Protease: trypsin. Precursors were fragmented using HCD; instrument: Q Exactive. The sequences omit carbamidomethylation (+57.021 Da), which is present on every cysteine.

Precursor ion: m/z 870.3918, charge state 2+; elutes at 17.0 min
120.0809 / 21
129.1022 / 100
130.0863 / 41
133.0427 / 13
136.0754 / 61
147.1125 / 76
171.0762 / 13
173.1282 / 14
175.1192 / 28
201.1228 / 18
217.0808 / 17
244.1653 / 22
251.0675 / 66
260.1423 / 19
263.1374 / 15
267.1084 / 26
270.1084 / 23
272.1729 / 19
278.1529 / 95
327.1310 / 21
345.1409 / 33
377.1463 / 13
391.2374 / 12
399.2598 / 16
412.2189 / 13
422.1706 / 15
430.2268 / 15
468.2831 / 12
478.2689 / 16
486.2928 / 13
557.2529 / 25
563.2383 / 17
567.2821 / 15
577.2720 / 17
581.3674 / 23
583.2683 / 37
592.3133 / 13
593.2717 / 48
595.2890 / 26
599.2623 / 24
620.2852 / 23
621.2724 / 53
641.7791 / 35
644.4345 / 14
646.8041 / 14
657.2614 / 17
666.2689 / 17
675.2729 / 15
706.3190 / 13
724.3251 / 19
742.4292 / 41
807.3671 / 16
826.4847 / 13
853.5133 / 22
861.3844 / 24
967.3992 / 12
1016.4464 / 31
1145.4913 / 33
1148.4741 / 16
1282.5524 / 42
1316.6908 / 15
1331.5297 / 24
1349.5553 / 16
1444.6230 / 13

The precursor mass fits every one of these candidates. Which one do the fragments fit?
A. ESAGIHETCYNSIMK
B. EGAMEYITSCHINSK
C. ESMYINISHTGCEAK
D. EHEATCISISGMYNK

Option A.

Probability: 99%
Ions assigned: 129.1022 [y1-H2O]; 130.0863 [y1-NH3]; 133.0427 [immonium C(cam)]; 136.0754 [immonium Y]; 147.1125 [y1]; 173.1282 [internal SI-CO]; 201.1228 [internal SI]; 217.0808 [b2]; 260.1423 [y2-H2O]; 267.1084 [internal HE]; 270.1084 [b3-H2O]; 278.1529 [y2]; 327.1310 [b4-H2O]; 345.1409 [b4]; 391.2374 [y3]; 478.2689 [y4]; 577.2720 [b6-H2O]; 592.3133 [y5]; 595.2890 [b6]; 641.7791 [y10^2]; 666.2689 [b12-H2O^2]; 675.2729 [b12^2]; 706.3190 [b7-H2O]; 724.3251 [b7]; 807.3671 [b8-H2O]; 861.3844 [precursor-H2O^2]; 967.3992 [b9-H2O]; 1016.4464 [y8]; 1145.4913 [y9]; 1148.4741 [b10]; 1282.5524 [y10]; 1331.5297 [b12-H2O]; 1349.5553 [b12]; 1444.6230 [b13-H2O]